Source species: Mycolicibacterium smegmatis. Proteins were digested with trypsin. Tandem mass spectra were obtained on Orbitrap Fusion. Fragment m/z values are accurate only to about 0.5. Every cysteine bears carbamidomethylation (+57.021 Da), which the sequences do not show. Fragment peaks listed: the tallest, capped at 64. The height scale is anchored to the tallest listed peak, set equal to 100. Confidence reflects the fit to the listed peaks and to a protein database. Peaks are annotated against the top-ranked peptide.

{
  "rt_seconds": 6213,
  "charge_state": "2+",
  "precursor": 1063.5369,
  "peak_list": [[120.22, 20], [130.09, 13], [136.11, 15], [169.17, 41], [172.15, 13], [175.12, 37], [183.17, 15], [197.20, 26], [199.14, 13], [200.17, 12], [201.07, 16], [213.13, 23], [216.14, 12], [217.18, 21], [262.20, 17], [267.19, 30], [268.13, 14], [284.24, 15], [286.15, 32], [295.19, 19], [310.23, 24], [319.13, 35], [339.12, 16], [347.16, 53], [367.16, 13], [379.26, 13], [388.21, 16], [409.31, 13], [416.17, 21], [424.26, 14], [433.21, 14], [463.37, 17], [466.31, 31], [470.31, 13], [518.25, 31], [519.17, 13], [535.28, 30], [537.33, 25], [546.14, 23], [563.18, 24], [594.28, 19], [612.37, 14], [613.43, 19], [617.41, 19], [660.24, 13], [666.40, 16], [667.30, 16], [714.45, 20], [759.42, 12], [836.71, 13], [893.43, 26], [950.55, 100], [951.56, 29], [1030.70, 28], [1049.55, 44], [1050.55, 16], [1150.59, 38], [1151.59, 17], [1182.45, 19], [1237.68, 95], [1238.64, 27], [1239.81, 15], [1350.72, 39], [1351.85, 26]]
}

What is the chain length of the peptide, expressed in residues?
Number of residues: 21.

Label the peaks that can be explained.
y1 175.12, a2 267.19, b2 295.19, y3 319.13, b3 409.31, y4 or b4 466.31, y5 537.33, b5-NH3 563.18, b6-NH3 660.24, y6 666.40, b7-NH3 759.42, y9 893.43, y10 950.55, y10 M+1 951.56, y11 1049.55, y11 M+1 1050.55, y12 1150.59, y12 M+1 1151.59, y13 1237.68, y13 M+1 1238.64, y14 1350.72, y14 M+1 1351.85

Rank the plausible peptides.
FFNGNPVLSTVGGGIEAFSGR
Reliability: 99%

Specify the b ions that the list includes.
b2 and b3.

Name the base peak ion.
The signal at m/z 950.55 is annotated y10: the last 10 residues (GGGIEAFSGR), charge 1+.

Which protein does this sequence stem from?
Primosomal protein (MSMEI_1644, I7G4K7), residues 131 to 151.

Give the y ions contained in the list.
y1, y3, y5, y6, y9, y10, y11, y12, y13 and y14.